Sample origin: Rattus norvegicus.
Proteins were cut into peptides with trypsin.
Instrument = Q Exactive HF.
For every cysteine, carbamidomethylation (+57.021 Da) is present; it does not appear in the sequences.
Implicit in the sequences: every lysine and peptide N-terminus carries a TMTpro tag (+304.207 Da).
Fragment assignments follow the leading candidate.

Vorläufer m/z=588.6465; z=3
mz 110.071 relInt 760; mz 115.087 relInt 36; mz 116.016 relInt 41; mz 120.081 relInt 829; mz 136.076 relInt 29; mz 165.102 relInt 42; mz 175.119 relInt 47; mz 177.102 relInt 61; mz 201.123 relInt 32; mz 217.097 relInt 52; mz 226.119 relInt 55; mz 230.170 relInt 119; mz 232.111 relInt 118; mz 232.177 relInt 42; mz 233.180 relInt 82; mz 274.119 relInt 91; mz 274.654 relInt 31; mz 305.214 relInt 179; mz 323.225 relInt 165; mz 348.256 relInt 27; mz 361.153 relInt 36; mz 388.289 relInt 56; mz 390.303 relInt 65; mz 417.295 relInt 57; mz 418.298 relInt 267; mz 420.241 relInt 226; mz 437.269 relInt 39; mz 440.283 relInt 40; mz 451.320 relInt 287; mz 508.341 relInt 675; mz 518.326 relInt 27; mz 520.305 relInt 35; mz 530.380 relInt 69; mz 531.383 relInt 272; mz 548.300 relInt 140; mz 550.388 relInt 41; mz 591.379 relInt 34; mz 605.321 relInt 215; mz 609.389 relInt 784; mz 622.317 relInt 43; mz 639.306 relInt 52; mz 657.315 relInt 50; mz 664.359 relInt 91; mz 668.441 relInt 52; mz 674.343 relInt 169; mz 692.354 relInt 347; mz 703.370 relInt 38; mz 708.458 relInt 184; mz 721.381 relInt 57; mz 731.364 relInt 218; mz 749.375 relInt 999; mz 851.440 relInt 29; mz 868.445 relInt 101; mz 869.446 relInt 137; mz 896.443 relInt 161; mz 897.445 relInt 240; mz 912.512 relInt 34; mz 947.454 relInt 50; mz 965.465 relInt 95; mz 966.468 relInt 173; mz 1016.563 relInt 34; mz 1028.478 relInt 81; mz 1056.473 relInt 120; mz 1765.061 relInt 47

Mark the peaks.
451.320,y(1) +K
508.341,y(2) +G
609.389,y(3) +T
708.458,y(4) +V
420.241,b(1) +D
548.300,b(2) +Q
605.321,b(3) +G
692.354,b(4) +S
749.375,b(5) +G
896.443,b(6) +F
1056.473,b(7) +C
591.379,y(3)-H2O
674.343,b(4)-H2O
731.364,b(5)-H2O
520.305,a(2)
664.359,a(4)
721.381,a(5)
868.445,a(6)
1028.478,a(7)
201.123,internal VT
361.153,internal CVT
120.081,imm(F)
305.214,whole tag

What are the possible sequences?
DQGSGFCVTGK
Estimated confidence: 99%

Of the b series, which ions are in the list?
b1, b2, b3, b4, b5, b6 and b7.

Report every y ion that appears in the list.
y1, y2, y3 and y4.